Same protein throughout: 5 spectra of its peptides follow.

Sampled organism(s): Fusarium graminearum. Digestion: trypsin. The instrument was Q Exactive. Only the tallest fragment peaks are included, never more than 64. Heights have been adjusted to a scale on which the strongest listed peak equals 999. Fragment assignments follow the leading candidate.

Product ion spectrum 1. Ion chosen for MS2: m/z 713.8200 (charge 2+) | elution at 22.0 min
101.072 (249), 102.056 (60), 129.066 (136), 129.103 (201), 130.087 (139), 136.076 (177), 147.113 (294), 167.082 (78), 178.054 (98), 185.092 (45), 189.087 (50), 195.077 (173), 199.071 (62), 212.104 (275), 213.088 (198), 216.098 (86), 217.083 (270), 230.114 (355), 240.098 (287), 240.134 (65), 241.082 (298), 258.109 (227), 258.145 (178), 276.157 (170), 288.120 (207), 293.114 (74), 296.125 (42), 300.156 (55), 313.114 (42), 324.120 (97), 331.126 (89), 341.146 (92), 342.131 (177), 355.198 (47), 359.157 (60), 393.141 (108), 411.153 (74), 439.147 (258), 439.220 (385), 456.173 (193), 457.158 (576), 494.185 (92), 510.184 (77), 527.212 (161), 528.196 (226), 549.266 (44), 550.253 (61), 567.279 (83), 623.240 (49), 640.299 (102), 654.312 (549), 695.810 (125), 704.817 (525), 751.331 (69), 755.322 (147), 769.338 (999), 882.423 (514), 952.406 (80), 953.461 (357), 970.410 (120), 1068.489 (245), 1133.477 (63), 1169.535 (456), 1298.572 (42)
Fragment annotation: 147.113 y1, 276.157 y2, 439.220 y3, 567.279 y4, 654.312 y5, 769.338 y6, 882.423 y7, 953.461 y8, 1068.489 y9, 1169.535 y10, 1298.572 y11, 258.109 b2, 359.157 b3, 129.103 y1-H2O, 130.087 y1-NH3, 258.145 y2-H2O, 549.266 y4-H2O, 550.253 y4-NH3, 751.331 y6-H2O, 240.098 b2-H2O, 241.082 b2-NH3, 341.146 b3-H2O, 342.131 b3-NH3, 456.173 b4-H2O, 457.158 b4-NH3, 527.212 b5-H2O, 528.196 b5-NH3, 640.299 b6-H2O, 755.322 b7-H2O, 970.410 b9-H2O, 1133.477 b10-H2O, 101.072 a1, 230.114 a2, 704.817 prec-H2O^2, 189.087 int(TD-CO), 199.071 int(TD-H2O), 216.098 int(SQ), 217.083 int(TD), 288.120 int(TDA), 293.114 int(YE), 300.156 int(DAI), 313.114 int(DSQ-H2O), 331.126 int(DSQ), 102.056 imm(E), 136.076 imm(Y)
Assignment: QETDAIDSQYEK [high]

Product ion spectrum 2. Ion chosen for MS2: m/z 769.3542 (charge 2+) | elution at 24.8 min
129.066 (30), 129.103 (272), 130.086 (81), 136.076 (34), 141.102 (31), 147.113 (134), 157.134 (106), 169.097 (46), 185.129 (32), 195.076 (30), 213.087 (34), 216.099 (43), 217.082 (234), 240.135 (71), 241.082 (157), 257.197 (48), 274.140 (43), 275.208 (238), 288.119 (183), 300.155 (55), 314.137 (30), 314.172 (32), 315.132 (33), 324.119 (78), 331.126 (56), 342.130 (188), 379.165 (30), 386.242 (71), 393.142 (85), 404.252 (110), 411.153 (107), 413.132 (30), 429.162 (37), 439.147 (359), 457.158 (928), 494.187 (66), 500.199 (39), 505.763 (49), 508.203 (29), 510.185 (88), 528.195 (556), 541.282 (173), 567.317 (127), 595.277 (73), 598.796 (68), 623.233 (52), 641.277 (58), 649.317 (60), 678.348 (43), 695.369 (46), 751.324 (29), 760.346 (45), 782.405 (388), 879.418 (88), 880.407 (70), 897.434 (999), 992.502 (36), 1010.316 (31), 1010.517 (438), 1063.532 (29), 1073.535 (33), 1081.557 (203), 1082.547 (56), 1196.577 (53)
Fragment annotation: 147.113 y1, 275.208 y2, 404.252 y3, 567.317 y4, 695.369 y5, 782.405 y6, 897.434 y7, 1010.517 y8, 505.763 y8^2, 1081.557 y9, 541.282 y9^2, 1196.577 y10, 598.796 y10^2, 649.317 y11^2, 241.082 b2, 342.130 b3, 457.158 b4, 528.195 b5, 641.277 b6, 129.103 y1-H2O, 130.086 y1-NH3, 257.197 y2-H2O, 386.242 y3-H2O, 678.348 y5-NH3, 879.418 y7-H2O, 880.407 y7-NH3, 992.502 y8-H2O, 324.119 b3-H2O, 439.147 b4-H2O, 510.185 b5-H2O, 213.087 a2, 314.137 a3, 429.162 a4, 500.199 a5, 760.346 prec-H2O^2, 157.134 int(AI-CO), 185.129 int(AI), 216.099 int(SQ), 217.082 int(TD), 288.119 int(TDA), 300.155 int(DAI), 331.126 int(DSQ), 379.165 int(SQY), 494.187 int(DSQY), 508.203 int(SQYE), 136.076 imm(Y)
Assignment: [Gln->pyro-Glu]-QETDAIDSQYEKK [high]

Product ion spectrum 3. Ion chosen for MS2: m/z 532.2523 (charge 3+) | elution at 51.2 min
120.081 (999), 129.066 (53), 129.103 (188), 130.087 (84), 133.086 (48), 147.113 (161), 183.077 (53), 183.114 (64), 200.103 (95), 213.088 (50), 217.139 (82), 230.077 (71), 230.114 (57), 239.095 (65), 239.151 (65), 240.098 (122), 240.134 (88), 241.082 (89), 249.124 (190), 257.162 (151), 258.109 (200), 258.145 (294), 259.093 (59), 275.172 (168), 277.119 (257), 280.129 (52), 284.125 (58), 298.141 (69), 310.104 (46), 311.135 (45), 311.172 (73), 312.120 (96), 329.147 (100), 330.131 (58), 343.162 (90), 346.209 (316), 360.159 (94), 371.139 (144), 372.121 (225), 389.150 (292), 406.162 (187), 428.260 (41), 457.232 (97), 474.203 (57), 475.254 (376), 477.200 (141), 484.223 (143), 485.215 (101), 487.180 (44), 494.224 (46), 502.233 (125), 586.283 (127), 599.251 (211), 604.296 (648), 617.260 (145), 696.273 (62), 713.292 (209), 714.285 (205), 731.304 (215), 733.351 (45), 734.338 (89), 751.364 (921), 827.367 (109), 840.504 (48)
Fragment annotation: 147.113 y1, 275.172 y2, 346.209 y3, 475.254 y4, 604.296 y5, 751.364 y6, 258.109 b2, 389.150 b3, 502.233 b4, 617.260 b5, 731.304 b6, 129.103 y1-H2O, 130.087 y1-NH3, 257.162 y2-H2O, 258.145 y2-NH3, 586.283 y5-H2O, 733.351 y6-H2O, 734.338 y6-NH3, 240.098 b2-H2O, 241.082 b2-NH3, 371.139 b3-H2O, 372.121 b3-NH3, 484.223 b4-H2O, 599.251 b5-H2O, 713.292 b6-H2O, 714.285 b6-NH3, 827.367 b7-NH3, 230.114 a2, 200.103 int(AQ), 230.077 int(DN), 249.124 int(FE-CO), 259.093 int(EE), 277.119 int(FE), 311.135 int(EAQ-H2O), 312.120 int(EEA-H2O), 329.147 int(EAQ), 330.131 int(EEA), 343.162 int(LDN), 360.159 int(MLD), 406.162 int(FEE), 474.203 int(MLDN), 477.200 int(FEEA), 120.081 imm(F)
Assignment: QEMLDNIFEEAQK [high]

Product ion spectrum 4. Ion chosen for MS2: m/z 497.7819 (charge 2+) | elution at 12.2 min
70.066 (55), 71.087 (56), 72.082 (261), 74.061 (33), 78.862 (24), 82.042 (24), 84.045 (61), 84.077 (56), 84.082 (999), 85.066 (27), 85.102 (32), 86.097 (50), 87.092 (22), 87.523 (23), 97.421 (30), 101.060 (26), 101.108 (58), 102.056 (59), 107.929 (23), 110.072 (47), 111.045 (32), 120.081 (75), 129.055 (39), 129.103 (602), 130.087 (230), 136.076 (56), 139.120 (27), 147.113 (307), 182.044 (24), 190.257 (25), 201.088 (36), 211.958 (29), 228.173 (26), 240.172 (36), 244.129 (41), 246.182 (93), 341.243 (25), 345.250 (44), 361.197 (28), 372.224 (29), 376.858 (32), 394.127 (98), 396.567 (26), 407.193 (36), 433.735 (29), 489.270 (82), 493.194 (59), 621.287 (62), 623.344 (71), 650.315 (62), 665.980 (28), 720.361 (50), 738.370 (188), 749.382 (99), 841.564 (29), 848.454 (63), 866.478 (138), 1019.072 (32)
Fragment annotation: 147.113 y1, 246.182 y2, 345.250 y3, 623.344 y5, 738.370 y6, 433.735 y7^2, 372.224 b3, 650.315 b5, 749.382 b6, 848.454 b7, 129.103 y1-H2O, 130.087 y1-NH3, 228.173 y2-H2O, 720.361 y6-H2O, 240.172 b2-NH3, 101.108 a1, 489.270 prec-NH3^2, 394.127 int(DYD), 407.193 int(KDY), 493.194 int(DYDV), 72.082 imm(V), 84.082 imm(K-NH3), 136.076 imm(Y)
Assignment: KKDYDVVK [high]

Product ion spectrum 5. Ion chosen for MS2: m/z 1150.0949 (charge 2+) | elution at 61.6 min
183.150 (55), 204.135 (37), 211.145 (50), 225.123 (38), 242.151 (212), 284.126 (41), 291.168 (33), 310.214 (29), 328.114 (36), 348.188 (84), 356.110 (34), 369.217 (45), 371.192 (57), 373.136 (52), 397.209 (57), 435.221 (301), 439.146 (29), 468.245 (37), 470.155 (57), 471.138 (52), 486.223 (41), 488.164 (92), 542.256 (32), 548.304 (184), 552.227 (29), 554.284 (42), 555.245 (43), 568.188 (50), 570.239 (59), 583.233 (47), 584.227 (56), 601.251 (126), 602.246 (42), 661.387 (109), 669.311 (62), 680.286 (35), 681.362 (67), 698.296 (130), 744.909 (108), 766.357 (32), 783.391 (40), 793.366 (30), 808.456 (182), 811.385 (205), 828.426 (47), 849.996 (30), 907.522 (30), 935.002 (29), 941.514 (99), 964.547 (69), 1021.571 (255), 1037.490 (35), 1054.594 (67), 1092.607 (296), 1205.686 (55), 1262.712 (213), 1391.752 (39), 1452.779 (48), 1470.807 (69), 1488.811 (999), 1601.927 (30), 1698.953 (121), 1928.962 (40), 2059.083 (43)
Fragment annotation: 204.135 y2, 291.168 y3, 348.188 y4, 435.221 y5, 548.304 y6, 661.387 y7, 808.456 y8, 907.522 y9, 964.547 y10, 1021.571 y11, 1092.607 y12, 1205.686 y13, 1262.712 y14, 1391.752 y15, 1488.811 y16, 744.909 y16^2, 1698.953 y18, 242.151 b2, 371.192 b3, 486.223 b4, 601.251 b5, 698.296 b6, 811.385 b7, 1037.490 b9, 1470.807 y16-H2O, 225.123 b2-NH3, 583.233 b5-H2O, 584.227 b5-NH3, 680.286 b6-H2O, 793.366 b7-H2O, 783.391 a7, 183.150 int(PL-CO), 211.145 int(PL), 284.126 int(PEG), 328.114 int(DDP), 373.136 int(QED), 397.209 int(LPEG), 468.245 int(PEGIA), 488.164 int(QEDD)
Assignment: IQEDDPLPEGIAGGVFIISGSGK [high]

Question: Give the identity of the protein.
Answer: Uncharacterized protein (FUG_LOCUS531, A0A2H3FL54, Gibberella zeae).

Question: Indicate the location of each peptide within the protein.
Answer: QETDAIDSQYEK (62-73), QETDAIDSQYEKK (62-74), QEMLDNIFEEAQK (102-114), KKDYDVVK (152-159), IQEDDPLPEGIAGGVFIISGSGK (181-203).

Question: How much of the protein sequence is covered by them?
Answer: Sequence coverage is 24% (57 of 240 residues).